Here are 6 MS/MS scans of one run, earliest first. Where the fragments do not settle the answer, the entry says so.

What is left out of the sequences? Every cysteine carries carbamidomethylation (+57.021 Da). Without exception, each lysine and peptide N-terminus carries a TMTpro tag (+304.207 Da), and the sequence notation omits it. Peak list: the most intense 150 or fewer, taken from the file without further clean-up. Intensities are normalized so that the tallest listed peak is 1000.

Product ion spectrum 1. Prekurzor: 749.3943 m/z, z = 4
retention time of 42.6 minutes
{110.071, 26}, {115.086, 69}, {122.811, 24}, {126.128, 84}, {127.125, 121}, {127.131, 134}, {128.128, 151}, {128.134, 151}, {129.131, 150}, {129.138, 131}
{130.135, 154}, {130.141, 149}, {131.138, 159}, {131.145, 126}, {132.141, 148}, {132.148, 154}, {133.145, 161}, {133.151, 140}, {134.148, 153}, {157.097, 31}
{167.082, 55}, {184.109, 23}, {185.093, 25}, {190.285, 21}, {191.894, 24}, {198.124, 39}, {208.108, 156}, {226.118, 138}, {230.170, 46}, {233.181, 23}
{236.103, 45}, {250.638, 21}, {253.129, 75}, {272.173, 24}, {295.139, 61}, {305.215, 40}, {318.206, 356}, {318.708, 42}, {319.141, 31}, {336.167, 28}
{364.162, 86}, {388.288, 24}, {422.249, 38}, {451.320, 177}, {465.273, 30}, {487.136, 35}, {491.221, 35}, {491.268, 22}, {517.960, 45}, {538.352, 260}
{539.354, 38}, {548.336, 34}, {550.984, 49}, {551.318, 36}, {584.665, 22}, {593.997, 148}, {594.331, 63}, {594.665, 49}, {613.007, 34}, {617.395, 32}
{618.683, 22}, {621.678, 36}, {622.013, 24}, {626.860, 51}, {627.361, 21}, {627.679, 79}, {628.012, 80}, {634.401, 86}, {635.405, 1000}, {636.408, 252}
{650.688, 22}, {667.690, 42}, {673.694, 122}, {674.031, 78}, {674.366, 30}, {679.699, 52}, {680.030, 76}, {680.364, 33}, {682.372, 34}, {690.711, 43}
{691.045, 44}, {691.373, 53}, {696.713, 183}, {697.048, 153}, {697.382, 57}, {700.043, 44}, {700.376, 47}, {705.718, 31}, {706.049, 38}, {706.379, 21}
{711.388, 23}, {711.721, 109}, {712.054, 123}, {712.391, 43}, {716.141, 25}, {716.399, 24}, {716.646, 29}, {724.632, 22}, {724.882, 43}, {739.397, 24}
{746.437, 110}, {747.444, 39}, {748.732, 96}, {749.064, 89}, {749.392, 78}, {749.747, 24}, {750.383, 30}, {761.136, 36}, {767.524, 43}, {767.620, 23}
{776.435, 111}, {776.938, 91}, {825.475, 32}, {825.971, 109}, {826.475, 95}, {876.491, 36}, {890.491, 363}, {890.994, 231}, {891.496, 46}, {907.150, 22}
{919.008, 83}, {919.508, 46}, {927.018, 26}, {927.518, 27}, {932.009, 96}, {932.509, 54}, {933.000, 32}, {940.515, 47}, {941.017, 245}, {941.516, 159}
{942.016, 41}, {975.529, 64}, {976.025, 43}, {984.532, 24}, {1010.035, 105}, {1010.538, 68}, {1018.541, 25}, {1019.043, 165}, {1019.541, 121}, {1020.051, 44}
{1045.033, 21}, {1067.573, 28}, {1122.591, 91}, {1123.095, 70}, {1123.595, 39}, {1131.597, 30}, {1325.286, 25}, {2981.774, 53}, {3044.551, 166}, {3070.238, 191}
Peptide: EKDRDEVAVETSS[Phospho]PQPSK
Match probability: 95%
Elemental formula: C106[13C]21H212N27[15N]6O46P
Organism: Mus musculus
Precursor neutral mass: 2993.548 Da
Residues whose order the peaks leave open: E1-D5, E6-A8, S13-Q15
Peak assignments:
  635.405 y(3)
  890.491 b(10)^2
  318.206 y(3)^2
  538.352 y(2)
  636.408 y(3) M+1
  941.017 b(11)^2
  890.994 b(10)^2 M+1
  451.320 y(1)
  1019.043 b(13)-H3PO4^2
  133.145 reporter
  131.138 reporter
  941.516 b(11)^2 M+1
  132.148 reporter
  130.135 reporter
  134.148 reporter
  128.128 reporter
  128.134 reporter
  129.131 reporter
  130.141 reporter
  593.997 b(10)^3
  132.141 reporter
  133.151 reporter
  226.118 internal PQ
  127.131 reporter
  129.138 reporter
  131.145 reporter
  1019.541 b(13)-H3PO4^2 M+1
  127.125 reporter
  776.435 b(8)^2
  746.437 y(4)-NH3
  825.971 b(9)^2
  932.009 b(11)-H2O^2
  826.475 b(9)^2 M+1
  776.938 b(8)^2 M+1
  126.128 reporter
  628.012 b(11)^3 M+1
  627.679 b(11)^3
  749.392 precursor^4
  975.529 b(12)-H2O^2
  594.331 b(10)^3 M+1
  167.082 internal PS-H2O
  932.509 b(11)-H2O^2 M+1
  626.860 b(5)^2
  550.984 b(9)^3
  594.665 b(10)^3 M+2
  891.496 b(10)^2 M+2
  517.960 b(8)^3
  1020.051 b(13)-H3PO4^2 M+2
  976.025 b(12)-H2O^2 M+1
  318.708 y(3)^2 M+1
  942.016 b(11)^2 M+2
  305.215 intact tag
  747.444 y(4)-NH3 M+1
  198.124 internal PQ-CO
  539.354 y(2) M+1
  422.249 y(5)-NH3^2
  551.318 b(9)^3 M+1
  682.372 b(6)-H2O^2
  548.336 internal KD
  617.395 y(3)-H2O
  157.097 internal PS-CO
  1131.597 b(15)-H3PO4^2
  465.273 y(6)-H3PO4^2
  1067.573 b(14)-H3PO4^2
  185.093 internal PS
  984.532 b(12)^2
  627.361 b(5)^2 M+1

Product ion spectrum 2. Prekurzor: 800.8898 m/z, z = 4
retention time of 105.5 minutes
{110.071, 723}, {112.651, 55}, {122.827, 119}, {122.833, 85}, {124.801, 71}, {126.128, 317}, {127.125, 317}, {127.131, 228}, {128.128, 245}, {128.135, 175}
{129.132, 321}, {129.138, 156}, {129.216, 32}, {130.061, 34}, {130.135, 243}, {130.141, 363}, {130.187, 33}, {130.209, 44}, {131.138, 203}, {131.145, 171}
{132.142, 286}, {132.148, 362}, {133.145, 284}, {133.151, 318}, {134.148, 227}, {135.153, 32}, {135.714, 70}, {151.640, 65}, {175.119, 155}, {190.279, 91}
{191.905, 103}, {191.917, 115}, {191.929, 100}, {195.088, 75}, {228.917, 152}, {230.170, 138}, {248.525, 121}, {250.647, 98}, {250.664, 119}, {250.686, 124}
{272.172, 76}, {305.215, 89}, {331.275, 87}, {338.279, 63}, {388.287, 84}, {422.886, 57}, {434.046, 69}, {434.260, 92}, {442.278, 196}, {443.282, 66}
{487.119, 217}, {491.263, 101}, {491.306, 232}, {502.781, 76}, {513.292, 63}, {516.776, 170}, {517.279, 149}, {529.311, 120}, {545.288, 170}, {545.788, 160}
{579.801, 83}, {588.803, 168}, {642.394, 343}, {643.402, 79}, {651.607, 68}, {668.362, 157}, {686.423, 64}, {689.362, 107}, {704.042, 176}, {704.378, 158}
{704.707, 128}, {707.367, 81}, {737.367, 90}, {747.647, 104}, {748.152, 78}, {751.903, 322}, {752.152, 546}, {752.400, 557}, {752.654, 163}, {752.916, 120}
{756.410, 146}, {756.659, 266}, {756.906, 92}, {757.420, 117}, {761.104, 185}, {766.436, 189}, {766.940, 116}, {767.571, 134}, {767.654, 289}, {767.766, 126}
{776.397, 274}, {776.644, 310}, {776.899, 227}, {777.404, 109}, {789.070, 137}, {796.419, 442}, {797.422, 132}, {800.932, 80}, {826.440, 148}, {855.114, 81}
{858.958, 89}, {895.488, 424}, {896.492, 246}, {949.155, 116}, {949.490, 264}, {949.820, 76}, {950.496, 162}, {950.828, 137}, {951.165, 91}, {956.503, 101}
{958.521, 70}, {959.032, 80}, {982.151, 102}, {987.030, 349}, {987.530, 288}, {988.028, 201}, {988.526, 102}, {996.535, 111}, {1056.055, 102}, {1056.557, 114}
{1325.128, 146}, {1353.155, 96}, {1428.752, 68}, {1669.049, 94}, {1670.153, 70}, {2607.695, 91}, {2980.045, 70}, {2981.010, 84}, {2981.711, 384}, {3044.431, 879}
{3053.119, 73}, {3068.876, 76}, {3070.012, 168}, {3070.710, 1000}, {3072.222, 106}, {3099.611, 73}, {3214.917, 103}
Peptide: EFSQVHGSIS[Phospho]DCKLS[Phospho]DISPIGR
Match probability: 60%
Alternatives: EFSQVHGS[Phospho]ISDCKLS[Phospho]DISPIGR, probability 40%
The peaks do not settle the modification site.
Organism: Mus musculus
Precursor neutral mass: 3199.530 Da
Peak assignments (top candidate):
  110.071 H immonium
  796.419 b(4)
  895.488 b(5)
  130.141 reporter
  132.148 reporter
  642.394 y(6)
  129.132 reporter
  133.151 reporter
  127.125 reporter
  126.128 reporter
  776.644 precursor-H3PO4^4 M+1
  132.142 reporter
  133.145 reporter
  776.397 precursor-H3PO4^4
  896.492 b(5) M+1
  128.128 reporter
  130.135 reporter
  127.131 reporter
  134.148 reporter
  776.899 precursor-H3PO4^4 M+2
  131.138 reporter
  442.278 y(4)
  766.436 y(11)-H3PO4^2
  128.135 reporter
  131.145 reporter
  545.288 b(7)^2
  516.776 b(6)^2
  588.803 b(8)^2
  545.788 b(7)^2 M+1
  668.362 b(3)
  129.138 reporter
  175.119 y(1)
  517.279 b(6)^2 M+1
  826.440 y(8)-H3PO4
  797.422 b(4) M+1
  529.311 y(5)
  766.940 y(11)-H3PO4^2 M+1
  434.260 b(1)
  737.367 b(11)-H3PO4^2
  305.215 intact tag
  579.801 b(8)-H2O^2
  643.402 y(6) M+1
  443.282 y(4) M+1
  686.423 y(10)-H3PO4^2
  135.153 reporter

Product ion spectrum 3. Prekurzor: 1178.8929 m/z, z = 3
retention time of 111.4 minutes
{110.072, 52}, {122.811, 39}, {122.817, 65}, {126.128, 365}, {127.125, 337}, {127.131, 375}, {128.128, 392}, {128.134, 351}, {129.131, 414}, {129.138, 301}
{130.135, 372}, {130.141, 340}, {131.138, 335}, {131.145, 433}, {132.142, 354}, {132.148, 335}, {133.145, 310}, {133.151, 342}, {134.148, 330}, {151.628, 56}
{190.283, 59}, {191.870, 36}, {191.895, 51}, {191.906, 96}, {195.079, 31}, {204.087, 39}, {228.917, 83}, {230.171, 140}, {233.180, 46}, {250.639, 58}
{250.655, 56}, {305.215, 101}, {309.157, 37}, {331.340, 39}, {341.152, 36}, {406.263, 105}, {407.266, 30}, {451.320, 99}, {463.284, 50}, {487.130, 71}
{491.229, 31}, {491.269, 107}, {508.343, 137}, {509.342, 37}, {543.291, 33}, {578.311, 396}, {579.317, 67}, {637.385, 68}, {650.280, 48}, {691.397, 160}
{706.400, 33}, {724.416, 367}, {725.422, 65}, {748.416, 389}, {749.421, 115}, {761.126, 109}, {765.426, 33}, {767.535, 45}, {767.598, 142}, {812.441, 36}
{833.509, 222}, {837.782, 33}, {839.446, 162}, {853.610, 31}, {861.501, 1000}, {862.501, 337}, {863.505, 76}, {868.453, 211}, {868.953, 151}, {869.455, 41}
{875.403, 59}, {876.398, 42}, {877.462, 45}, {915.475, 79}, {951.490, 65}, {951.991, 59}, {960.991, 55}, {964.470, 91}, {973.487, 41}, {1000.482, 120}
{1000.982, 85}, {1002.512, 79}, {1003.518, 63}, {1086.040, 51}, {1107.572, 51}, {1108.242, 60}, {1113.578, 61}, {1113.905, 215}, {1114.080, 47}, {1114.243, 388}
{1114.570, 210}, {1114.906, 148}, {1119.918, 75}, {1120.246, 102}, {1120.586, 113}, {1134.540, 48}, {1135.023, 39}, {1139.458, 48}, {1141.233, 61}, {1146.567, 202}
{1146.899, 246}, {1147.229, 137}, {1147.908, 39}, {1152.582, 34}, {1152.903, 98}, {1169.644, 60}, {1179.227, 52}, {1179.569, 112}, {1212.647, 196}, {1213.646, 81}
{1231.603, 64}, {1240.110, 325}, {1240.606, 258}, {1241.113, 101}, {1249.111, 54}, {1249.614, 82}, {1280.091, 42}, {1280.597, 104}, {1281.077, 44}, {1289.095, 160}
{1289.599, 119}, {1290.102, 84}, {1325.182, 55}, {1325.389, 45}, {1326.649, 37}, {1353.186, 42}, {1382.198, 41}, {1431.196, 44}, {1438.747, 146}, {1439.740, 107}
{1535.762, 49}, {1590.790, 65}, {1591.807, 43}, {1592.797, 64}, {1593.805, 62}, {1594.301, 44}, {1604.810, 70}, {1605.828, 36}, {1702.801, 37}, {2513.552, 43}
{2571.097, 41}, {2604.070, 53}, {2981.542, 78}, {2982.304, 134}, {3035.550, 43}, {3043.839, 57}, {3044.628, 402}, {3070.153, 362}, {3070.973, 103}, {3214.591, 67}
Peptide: TGDLGIPPNPEDRS[Phospho]PS[Phospho]PEPIYNSEGK
Match probability: 95%
Elemental formula: C135[13C]14H236N34[15N]4O56P2
Organism: Mus musculus
Precursor neutral mass: 3533.657 Da
Residues whose order the peaks leave open: P7-N9, P10-N22
Peak assignments:
  861.501 b(6)
  131.145 reporter
  129.131 reporter
  578.311 b(3)
  128.128 reporter
  748.416 b(5)
  127.131 reporter
  130.135 reporter
  724.416 y(4)
  126.128 reporter
  132.142 reporter
  128.134 reporter
  133.151 reporter
  130.141 reporter
  127.125 reporter
  862.501 b(6) M+1
  131.138 reporter
  132.148 reporter
  134.148 reporter
  133.145 reporter
  129.138 reporter
  833.509 a(6)
  868.453 b(14)-H3PO4^2
  691.397 b(4)
  868.953 b(14)-H3PO4^2 M+1
  508.343 y(2)
  1000.482 b(16)-H3PO4^2
  749.421 b(5) M+1
  406.263 b(1)
  305.215 intact tag
  451.320 y(1)
  1000.982 b(16)-H3PO4^2 M+1
  863.505 b(6) M+2
  637.385 y(3)
  579.317 b(3) M+1
  725.422 y(4) M+1
  1169.644 b(9)
  463.284 b(2)
  650.280 internal PPNPED
  1134.540 y(17)-H3PO4^2
  869.455 b(14)-H3PO4^2 M+2
  509.342 y(2) M+1
  309.157 internal PPN
  706.400 y(4)-H2O
  407.266 b(1) M+1

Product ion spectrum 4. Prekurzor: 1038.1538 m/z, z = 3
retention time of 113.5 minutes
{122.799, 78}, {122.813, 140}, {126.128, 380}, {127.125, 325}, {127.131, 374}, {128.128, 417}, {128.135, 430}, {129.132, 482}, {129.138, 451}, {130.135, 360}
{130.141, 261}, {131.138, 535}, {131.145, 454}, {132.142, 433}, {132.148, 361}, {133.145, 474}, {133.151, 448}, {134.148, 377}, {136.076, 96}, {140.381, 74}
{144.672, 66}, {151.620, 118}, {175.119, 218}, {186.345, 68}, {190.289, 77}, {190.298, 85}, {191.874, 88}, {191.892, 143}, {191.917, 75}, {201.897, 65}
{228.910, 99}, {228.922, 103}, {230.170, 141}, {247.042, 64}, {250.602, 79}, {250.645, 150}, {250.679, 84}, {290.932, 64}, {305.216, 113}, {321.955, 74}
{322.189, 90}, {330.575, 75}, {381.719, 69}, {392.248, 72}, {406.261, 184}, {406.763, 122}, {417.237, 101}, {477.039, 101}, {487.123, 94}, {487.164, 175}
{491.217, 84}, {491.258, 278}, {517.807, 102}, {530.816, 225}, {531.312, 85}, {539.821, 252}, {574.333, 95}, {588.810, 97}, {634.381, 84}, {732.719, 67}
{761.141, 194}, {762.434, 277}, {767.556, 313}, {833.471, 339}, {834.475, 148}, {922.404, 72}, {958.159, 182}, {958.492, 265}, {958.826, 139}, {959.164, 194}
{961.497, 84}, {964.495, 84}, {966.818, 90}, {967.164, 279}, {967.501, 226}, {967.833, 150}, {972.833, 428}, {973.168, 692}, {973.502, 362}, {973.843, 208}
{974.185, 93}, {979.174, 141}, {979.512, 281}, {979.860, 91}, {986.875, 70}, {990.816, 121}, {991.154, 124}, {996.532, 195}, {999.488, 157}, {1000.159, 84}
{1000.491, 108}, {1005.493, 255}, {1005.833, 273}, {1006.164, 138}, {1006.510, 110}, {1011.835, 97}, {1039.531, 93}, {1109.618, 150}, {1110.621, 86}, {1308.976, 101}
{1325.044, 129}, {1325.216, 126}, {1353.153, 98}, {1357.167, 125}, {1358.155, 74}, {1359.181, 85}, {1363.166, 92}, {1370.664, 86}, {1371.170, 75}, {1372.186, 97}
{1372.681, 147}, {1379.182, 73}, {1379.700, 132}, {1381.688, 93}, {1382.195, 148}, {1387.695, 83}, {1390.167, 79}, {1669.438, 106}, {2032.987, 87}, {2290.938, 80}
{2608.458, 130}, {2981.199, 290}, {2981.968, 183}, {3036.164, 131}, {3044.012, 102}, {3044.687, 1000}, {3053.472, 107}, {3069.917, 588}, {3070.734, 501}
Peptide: SELQAYIEQCQDS[Phospho]PTS[Phospho]GKFR
Match probability: 65%
Alternatives: SELQAYIEQCQDS[Phospho]PT[Phospho]SGKFR, probability 30%
The peaks do not settle the modification site.
Organism: Mus musculus
Precursor neutral mass: 3111.440 Da
Peak assignments (top candidate):
  131.138 reporter
  129.132 reporter
  133.145 reporter
  131.145 reporter
  129.138 reporter
  133.151 reporter
  132.142 reporter
  128.135 reporter
  128.128 reporter
  126.128 reporter
  134.148 reporter
  127.131 reporter
  132.148 reporter
  130.135 reporter
  833.471 b(5)
  127.125 reporter
  979.512 b(6)-NH3
  762.434 b(4)
  1005.833 precursor-H3PO4^3 M+1
  130.141 reporter
  1005.493 precursor-H3PO4^3
  539.821 y(7)-H3PO4^2
  175.119 y(1)
  996.532 b(6)
  406.261 y(4)^2
  1109.618 b(7)
  834.475 b(5) M+1
  1006.164 precursor-H3PO4^3 M+2
  406.763 y(4)^2 M+1
  305.216 intact tag
  588.810 y(7)^2
  136.076 Y immonium
  322.189 y(2)
  1110.621 b(7) M+1
  634.381 b(3)
  392.248 b(1)

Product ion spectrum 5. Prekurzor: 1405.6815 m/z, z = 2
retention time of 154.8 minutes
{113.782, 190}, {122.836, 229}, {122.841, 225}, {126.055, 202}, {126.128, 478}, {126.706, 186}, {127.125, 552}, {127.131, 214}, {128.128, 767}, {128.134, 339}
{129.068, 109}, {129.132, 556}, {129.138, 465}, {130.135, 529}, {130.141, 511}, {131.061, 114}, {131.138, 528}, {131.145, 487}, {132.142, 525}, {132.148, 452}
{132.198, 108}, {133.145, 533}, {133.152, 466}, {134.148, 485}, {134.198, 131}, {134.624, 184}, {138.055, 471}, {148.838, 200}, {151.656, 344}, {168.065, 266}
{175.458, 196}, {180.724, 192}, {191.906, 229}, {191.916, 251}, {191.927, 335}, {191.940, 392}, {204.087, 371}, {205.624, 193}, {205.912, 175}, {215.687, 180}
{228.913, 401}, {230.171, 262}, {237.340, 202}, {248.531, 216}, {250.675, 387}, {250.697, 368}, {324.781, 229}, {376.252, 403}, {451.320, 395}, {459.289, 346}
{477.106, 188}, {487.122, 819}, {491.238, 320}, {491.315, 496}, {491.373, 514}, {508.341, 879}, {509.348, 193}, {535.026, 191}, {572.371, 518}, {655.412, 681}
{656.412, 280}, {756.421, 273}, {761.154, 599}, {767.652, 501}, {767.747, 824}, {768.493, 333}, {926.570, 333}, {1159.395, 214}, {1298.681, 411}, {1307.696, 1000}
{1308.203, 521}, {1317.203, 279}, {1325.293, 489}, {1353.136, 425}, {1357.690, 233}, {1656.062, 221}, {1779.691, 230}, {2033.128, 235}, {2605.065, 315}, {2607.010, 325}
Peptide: AT[Phospho]LSDS[Phospho]EIETNSATSAIFGK
Match probability: 30%
Alternatives: AT[Phospho]LS[Phospho]DSEIETNSATSAIFGK, probability 30%; AT[Phospho]LSDSEIETNS[Phospho]ATSAIFGK, probability 10%; AT[Phospho]LSDSEIET[Phospho]NSATSAIFGK, probability 10%
The peaks do not settle the modification site.
Precursor neutral mass: 2809.348 Da
Peak assignments (top candidate):
  508.341 y(2)
  128.128 reporter
  655.412 y(3)
  129.132 reporter
  127.125 reporter
  133.145 reporter
  130.135 reporter
  131.138 reporter
  132.142 reporter
  572.371 b(3)-H3PO4
  130.141 reporter
  491.315 y(2)-NH3
  131.145 reporter
  134.148 reporter
  126.128 reporter
  133.152 reporter
  129.138 reporter
  132.148 reporter
  376.252 b(1)
  451.320 y(1)
  459.289 b(2)-H3PO4
  128.134 reporter
  926.570 y(6)
  768.493 y(4)
  656.412 y(3) M+1
  127.131 reporter
  509.348 y(2) M+1

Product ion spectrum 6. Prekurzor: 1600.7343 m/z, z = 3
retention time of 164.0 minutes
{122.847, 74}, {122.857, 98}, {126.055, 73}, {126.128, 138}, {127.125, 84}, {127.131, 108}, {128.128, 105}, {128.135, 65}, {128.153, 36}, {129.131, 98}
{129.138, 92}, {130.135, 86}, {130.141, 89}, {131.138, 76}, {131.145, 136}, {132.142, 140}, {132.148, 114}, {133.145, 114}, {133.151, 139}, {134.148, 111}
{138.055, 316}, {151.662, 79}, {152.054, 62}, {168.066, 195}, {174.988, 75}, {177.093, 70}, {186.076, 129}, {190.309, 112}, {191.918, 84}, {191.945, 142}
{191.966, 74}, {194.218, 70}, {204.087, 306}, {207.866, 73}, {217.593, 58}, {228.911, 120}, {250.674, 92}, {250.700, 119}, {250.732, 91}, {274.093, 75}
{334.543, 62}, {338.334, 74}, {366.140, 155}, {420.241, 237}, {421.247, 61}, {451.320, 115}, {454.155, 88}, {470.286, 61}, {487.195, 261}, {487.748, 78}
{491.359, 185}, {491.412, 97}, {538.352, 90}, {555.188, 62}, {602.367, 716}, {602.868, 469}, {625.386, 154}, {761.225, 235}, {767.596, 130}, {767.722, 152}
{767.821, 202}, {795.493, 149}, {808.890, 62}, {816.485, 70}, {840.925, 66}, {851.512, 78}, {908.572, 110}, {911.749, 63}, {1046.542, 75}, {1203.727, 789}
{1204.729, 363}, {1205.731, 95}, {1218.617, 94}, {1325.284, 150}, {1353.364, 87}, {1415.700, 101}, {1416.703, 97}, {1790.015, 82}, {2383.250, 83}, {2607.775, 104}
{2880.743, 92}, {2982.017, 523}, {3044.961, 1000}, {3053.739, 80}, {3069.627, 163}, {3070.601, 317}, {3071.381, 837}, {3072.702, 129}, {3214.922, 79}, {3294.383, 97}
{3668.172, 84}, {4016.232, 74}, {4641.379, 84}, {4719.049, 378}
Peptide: DPSVLDDTAS[Phospho]QPGDSDEAFDFFEQQDEVQPPTLGLSSK
Match probability: 60%
Alternatives: DPSVLDDTASQPGDS[Phospho]DEAFDFFEQQDEVQPPTLGLSSK, probability 25%
The peaks do not settle the modification site.
Organism: Mus musculus
Precursor neutral mass: 4799.181 Da
Peak assignments (top candidate):
  1203.727 y(9)
  602.367 y(9)^2
  602.868 y(9)^2 M+1
  1204.729 y(9) M+1
  420.241 b(1)
  625.386 y(3)
  795.493 y(5)
  132.142 reporter
  133.151 reporter
  126.128 reporter
  131.145 reporter
  451.320 y(1)
  132.148 reporter
  133.145 reporter
  134.148 reporter
  908.572 y(6)
  127.131 reporter
  128.128 reporter
  1415.700 b(11)-H3PO4
  129.131 reporter
  1416.703 b(11)-H3PO4 M+1
  1205.731 y(9) M+2
  1218.617 b(9)
  129.138 reporter
  538.352 y(2)
  130.141 reporter
  130.135 reporter
  127.125 reporter
  131.138 reporter
  1046.542 b(7)
  816.485 b(5)
  128.135 reporter
  421.247 b(1) M+1

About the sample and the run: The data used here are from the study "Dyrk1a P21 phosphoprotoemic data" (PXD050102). Organism(s): Mus musculus. The study characterises knock-in mice carrying a human autism-linked Dyrk1a frameshift mutation (I48K) and tests whether early chronic lithium treatment rescues their phenotypes. Whole-brain phospho-proteomes were compared between wild-type and mutant mice, vehicle- or lithium-treated, at postnatal day 21. Only two fraction runs are deposited, so each run likely holds several conditions. Sample conditions: material: whole brain; time: postnatal day 21; extract: phosphopeptide immunoaffinity enrichment. Enzymatic digestion was performed using trypsin. Acquisition details: instrument Orbitrap Fusion, fragmentation HCD.